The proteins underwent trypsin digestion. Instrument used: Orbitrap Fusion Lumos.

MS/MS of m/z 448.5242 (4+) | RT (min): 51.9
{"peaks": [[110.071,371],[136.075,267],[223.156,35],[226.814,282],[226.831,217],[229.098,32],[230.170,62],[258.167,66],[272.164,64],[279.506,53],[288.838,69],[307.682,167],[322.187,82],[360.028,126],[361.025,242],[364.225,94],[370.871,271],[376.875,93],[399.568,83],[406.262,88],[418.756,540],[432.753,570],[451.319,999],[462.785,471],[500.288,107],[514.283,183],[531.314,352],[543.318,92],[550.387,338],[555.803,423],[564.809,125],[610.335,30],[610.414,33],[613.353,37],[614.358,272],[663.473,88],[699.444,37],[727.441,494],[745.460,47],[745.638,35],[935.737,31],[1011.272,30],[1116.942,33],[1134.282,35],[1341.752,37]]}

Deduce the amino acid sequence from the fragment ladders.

Neutral precursor mass: 1790.068 Da, from m/z 448.5242 at charge 4+.

The y series is read from the C-terminus and starts from water plus a proton (19.018):
y1 451.319: +432.301 = K(+304.21)
y2 550.387: +99.068 = V
y3 663.473: +113.086 = L/I
Step from the final y ion to the whole peptide (MH+): 1127.60 = a gap, left open

b ladder from the N-terminus, baseline proton = 1.007:
b1 406.262: +405.255 = T with the terminal +304.21
b2 543.318: +137.056 = H
b3 614.358: +71.040 = A
b4 727.441: +113.083 = L/I

Given the precursor mass, the b ion at 727.441 and the y ion at 663.473 break bonds that are 401.17 apart: a gap, left open

What the steps support is (+304.21)-THAL<gap 401.17>LVK(+304.21); they leave the rest open. Leu and Ile weigh the same, so both are written L.

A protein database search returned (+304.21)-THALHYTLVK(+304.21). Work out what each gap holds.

Gap 401.17 -> HYT (401.170)
Its calculated mass is 1790.070 Da, and the precursor gives 1790.068.

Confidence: 0.99
Peaks accounted for:
451.319: y1
432.753: b5^2
727.441: b4
555.803: b7-18^2
110.071: imm(H)
550.387: y2
614.358: b3
136.075: imm(Y)
514.283: b6^2
307.682: b3^2
564.809: b7^2
364.225: b4^2
376.875: b7^3
543.318: b2
406.262: b1
663.473: y3
322.187: int(HAL)
288.838: b5^3
272.164: b2^2
699.444: a4